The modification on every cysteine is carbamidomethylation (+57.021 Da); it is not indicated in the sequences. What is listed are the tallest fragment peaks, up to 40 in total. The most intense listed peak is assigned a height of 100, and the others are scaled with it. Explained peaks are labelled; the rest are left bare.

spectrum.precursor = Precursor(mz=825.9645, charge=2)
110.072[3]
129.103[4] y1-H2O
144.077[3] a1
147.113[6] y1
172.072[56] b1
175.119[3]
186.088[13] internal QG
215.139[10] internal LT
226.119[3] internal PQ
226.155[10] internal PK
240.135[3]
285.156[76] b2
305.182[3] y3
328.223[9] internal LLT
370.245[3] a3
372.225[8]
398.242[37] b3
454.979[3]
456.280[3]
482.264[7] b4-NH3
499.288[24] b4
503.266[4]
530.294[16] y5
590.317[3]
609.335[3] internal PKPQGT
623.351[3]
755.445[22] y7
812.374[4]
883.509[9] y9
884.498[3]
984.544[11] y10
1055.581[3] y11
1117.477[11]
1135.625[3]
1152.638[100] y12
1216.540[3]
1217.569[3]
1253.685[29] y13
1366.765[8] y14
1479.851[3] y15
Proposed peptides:
1. (carb)-QLLTPATGAPKPQGTK	99%
Chemical formula: C72H123N21O23
Theoretical neutral mass: 1649.9101 Da
Mass error: +2.6 ppm
Cleavages seen: 11 of 15
Order taken from the database: G8-A9, P10-K11, P12-Q13, G14-T15

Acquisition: Taxon: Homo sapiens. Digestion enzyme: trypsin. Fragmentation = HCD.